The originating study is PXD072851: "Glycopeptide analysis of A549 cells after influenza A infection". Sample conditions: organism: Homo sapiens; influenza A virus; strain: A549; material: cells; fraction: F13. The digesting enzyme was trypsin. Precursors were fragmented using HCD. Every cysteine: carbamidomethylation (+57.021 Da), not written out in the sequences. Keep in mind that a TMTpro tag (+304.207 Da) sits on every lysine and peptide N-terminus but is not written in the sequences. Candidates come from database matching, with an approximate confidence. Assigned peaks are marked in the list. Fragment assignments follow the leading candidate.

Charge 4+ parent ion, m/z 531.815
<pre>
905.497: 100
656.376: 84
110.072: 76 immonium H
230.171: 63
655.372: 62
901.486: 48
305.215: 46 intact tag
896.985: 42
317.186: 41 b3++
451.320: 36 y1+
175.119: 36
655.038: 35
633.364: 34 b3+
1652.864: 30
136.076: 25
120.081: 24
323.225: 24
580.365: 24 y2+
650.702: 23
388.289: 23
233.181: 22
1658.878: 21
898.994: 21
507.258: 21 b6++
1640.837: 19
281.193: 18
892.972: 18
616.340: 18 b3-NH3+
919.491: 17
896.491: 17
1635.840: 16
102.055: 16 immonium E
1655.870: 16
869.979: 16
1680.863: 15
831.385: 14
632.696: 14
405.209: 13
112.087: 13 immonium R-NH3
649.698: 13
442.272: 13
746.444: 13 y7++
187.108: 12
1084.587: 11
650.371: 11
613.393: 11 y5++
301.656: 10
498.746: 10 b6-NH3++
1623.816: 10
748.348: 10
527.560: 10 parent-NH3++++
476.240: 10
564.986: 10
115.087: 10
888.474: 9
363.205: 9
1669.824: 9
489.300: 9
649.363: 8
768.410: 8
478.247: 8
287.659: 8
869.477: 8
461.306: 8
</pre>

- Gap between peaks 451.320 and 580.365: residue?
  Spacing 129.045 -> glutamate (E), residue mass 129.043.

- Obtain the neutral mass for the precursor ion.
  2123.231 Da, found by subtracting 1.00728 from the m/z and multiplying the difference by 4.

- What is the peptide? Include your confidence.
  1. GRDHENVKEK	99%

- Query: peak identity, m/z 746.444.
  The ion y7++ accounts for m/z 746.444: the last 7 residues (HENVKEK), charge 2+.

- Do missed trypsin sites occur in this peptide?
  n = 2; after R2 and K8.